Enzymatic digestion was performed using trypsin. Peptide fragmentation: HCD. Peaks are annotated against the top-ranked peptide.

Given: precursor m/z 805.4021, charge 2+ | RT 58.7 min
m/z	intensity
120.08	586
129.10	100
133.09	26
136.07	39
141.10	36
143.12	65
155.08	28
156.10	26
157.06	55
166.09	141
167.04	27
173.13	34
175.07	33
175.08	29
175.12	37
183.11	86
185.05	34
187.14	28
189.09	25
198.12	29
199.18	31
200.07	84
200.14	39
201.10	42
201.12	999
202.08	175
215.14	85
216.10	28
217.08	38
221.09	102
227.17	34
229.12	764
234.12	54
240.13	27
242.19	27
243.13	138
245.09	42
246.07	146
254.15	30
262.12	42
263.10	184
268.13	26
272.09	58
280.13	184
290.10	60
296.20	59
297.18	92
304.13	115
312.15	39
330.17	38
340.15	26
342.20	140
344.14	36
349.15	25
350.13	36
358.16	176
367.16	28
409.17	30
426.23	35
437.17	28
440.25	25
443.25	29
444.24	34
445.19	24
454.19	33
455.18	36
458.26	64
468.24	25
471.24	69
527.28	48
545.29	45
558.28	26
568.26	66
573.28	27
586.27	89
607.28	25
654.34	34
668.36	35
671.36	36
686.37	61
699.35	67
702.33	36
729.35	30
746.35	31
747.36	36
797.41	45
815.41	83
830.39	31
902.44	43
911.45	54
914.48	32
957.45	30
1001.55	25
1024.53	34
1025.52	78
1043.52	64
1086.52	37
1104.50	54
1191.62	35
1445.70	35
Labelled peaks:
y1: 166.09
y2: 280.13
y3: 367.16
y4: 454.19
y8: 911.45
y9: 1024.53
b2: 229.12
b3: 342.20
b4: 471.24
b5: 586.27
b6: 699.35
b8: 914.48
b9: 1043.52
y2-H2O: 262.12
y2-NH3: 263.10
y3-H2O: 349.15
y3-NH3: 350.13
y4-NH3: 437.17
b5-H2O: 568.26
b9-H2O: 1025.52
a2: 201.12
a4: 443.25
a5: 558.28
a6: 671.36
SS-H2O internal: 157.06
SS internal: 175.07
SE-CO internal: 189.09
LI-CO internal: 199.18
SN internal: 202.08
IE-CO internal: 215.14
SE internal: 217.08
LI internal: 227.17
LK internal: 242.19
IE internal: 243.13
SEL-H2O internal: 312.15
SEL internal: 330.17
IED-H2O internal: 340.15
IED internal: 358.16
DLKS internal: 444.24
LKSE internal: 458.26
imm(F): 120.08
Shortlist: {"DLIEDLKSELSSNF": "99%"}
PTMs: none
Precursor error: +0.8 ppm
Matched intensity: 65%
Precursor neutral mass: 1608.790 Da
Peptide ends: one end was not made by the enzyme